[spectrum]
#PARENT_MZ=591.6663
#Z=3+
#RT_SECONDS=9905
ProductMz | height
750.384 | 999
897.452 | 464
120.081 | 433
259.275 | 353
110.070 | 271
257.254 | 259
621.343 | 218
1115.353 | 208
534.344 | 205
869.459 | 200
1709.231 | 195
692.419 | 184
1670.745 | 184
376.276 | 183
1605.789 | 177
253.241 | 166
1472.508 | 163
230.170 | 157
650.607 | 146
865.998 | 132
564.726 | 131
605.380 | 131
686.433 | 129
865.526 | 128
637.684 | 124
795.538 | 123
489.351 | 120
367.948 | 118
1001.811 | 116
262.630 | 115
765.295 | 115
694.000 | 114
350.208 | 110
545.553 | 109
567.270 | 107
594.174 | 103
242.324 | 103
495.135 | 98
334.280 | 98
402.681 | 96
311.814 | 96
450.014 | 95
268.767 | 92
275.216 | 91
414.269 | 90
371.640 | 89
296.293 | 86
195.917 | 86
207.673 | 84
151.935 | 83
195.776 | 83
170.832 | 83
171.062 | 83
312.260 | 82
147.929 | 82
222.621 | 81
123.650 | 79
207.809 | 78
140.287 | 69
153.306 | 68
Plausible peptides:
  (+229.16)-EVYEFLASASAK(+229.16) - 99%
PTMs: a TMT 6/10/11-plex tag on the N-terminus and a TMT 6/10/11-plex tag on K12
Monoisotopic mass: 1771.9762 Da
Error: +0.5 ppm
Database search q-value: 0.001
Order not fixed by the main ion series: E1-Y3, L6-A7, S10-A11
Fragment annotation: 120.08 (imm. F) | 230.17 (intact tag) | 376.28 (y1+) | 534.34 (y3+) | 605.38 (y4+) | 621.34 (b3+) | 692.42 (y5+) | 750.38 (b4+) | 869.46 (a5+) | 897.45 (b5+)

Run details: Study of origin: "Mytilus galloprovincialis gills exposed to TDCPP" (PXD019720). The biological source of the sample is Mytilus galloprovincialis. Sample details: run type: fraction series; material: gills; mixed conditions: control, solvent control (acetone) and TDCPP 10 µg/L at 7 and 28 days; extract: high pH reversed-phase peptide fraction; fraction: fraction 6. Cleaved with trypsin. Data were collected on LTQ Orbitrap Elite.